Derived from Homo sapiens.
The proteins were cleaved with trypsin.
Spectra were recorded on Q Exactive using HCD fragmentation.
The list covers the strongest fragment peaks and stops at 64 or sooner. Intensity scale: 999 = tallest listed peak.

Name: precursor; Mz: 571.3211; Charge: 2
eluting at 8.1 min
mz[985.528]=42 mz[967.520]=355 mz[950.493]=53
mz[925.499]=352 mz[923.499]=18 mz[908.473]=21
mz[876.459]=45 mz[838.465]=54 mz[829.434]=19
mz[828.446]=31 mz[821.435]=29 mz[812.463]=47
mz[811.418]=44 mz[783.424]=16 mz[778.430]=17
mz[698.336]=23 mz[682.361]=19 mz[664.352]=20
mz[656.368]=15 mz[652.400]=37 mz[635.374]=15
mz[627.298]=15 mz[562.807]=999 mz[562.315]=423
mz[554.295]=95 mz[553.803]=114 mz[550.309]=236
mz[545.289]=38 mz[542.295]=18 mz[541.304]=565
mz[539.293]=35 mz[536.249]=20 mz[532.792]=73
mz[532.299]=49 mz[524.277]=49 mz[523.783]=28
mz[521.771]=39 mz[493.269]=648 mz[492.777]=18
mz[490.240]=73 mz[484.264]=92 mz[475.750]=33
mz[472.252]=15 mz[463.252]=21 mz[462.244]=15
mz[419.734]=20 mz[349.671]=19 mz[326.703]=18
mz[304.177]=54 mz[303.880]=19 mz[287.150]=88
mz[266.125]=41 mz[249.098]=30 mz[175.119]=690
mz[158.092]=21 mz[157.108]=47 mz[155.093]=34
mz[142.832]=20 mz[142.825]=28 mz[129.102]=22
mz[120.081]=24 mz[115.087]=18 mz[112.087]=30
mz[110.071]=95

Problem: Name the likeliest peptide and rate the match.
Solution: {"FRGEHALRR": "98%"}

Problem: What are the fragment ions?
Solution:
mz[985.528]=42 [?] mz[967.520]=355 [b8] mz[950.493]=53 [b8-NH3]
mz[925.499]=352 [?] mz[923.499]=18 [?] mz[908.473]=21 [?]
mz[876.459]=45 [?] mz[838.465]=54 [y7] mz[829.434]=19 [?]
mz[828.446]=31 [?] mz[821.435]=29 [y7-NH3] mz[812.463]=47 [?]
mz[811.418]=44 [b7] mz[783.424]=16 [a7] mz[778.430]=17 [?]
mz[698.336]=23 [b6] mz[682.361]=19 [?] mz[664.352]=20 [?]
mz[656.368]=15 [?] mz[652.400]=37 [y5] mz[635.374]=15 [y5-NH3]
mz[627.298]=15 [b5] mz[562.807]=999 [precursor-NH3++] mz[562.315]=423 [precursor-H2O++]
mz[554.295]=95 [?] mz[553.803]=114 [?] mz[550.309]=236 [?]
mz[545.289]=38 [?] mz[542.295]=18 [?] mz[541.304]=565 [?]
mz[539.293]=35 [?] mz[536.249]=20 [?] mz[532.792]=73 [?]
mz[532.299]=49 [?] mz[524.277]=49 [?] mz[523.783]=28 [?]
mz[521.771]=39 [?] mz[493.269]=648 [?] mz[492.777]=18 [?]
mz[490.240]=73 [b4] mz[484.264]=92 [b8++] mz[475.750]=33 [b8-NH3++]
mz[472.252]=15 [?] mz[463.252]=21 [?] mz[462.244]=15 [a4]
mz[419.734]=20 [y7++] mz[349.671]=19 [b6++] mz[326.703]=18 [y5++]
mz[304.177]=54 [b2] mz[303.880]=19 [?] mz[287.150]=88 [b2-NH3]
mz[266.125]=41 [?] mz[249.098]=30 [?] mz[175.119]=690 [y1]
mz[158.092]=21 [y1-NH3] mz[157.108]=47 [y1-H2O] mz[155.093]=34 [?]
mz[142.832]=20 [?] mz[142.825]=28 [?] mz[129.102]=22 [?]
mz[120.081]=24 [imm F] mz[115.087]=18 [?] mz[112.087]=30 [imm R-NH3]
mz[110.071]=95 [imm H]

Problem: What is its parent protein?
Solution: NADH dehydrogenase [ubiquinone] iron-sulfur protein 8, mitochondrial (NDUFS8, O00217), residues 95 to 103.